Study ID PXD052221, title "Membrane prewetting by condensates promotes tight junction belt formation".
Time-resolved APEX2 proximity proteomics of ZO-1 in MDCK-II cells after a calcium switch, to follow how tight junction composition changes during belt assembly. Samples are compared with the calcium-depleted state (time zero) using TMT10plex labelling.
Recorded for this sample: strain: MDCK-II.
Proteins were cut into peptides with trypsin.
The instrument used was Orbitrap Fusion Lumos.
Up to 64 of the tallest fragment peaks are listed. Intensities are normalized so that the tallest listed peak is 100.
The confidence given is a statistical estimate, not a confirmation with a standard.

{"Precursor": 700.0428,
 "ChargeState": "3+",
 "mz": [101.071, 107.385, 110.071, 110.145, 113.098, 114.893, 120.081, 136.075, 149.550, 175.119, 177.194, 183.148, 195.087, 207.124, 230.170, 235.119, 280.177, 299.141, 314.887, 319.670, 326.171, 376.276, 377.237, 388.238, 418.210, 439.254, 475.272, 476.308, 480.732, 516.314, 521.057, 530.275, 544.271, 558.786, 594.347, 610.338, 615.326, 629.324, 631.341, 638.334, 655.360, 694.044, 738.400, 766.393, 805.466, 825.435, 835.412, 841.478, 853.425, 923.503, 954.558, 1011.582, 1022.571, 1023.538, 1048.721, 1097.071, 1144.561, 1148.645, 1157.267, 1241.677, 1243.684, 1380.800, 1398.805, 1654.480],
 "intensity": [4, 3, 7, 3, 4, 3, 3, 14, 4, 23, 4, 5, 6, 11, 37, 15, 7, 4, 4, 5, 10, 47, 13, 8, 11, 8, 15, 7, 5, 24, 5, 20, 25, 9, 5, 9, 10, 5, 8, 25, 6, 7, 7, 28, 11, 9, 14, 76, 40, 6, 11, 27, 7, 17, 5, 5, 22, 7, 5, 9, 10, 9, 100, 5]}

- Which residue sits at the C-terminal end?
  That is arginine (R).

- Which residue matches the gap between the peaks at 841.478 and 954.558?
  Gap of 113.080 observed, consistent with residue mass 113.084 for leucine or isoleucine (L/I).

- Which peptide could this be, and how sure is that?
  (+229.16)-GTSYQSPHGIPIDLLDR
Chance of being right: 99%

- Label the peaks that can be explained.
  y1 (175.119), y4 (516.314), y5 (631.341), y7 (841.478), y8 (954.558), y9 (1011.582), y10 (1148.645), b2 (388.238), b3 (475.272), b4 (638.334), b5 (766.393), b6 (853.425), b8++ (544.271), b9 (1144.561), b10++ (629.324), b6-H2O (835.412), a4 (610.338), a5 (738.400), a6 (825.435), p-H2O+++ (694.044), internal HG (195.087), internal PH-CO (207.124), internal PH (235.119), internal PID (326.171), internal IPID (439.254), Q immonium (101.071), H immonium (110.071), Y immonium (136.075), whole tag (230.170)

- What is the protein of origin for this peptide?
  RuvB-like helicase (RUVBL2, A0A8C0NK68), residues 337 to 353.

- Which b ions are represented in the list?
  b2, b3, b4, b5, b6, b8, b9 and b10.

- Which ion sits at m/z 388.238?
  Ion: b2. m/z: 388.238. Corresponds to the first 2 residues (GT), charge 1+.

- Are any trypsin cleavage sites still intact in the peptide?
  No, none.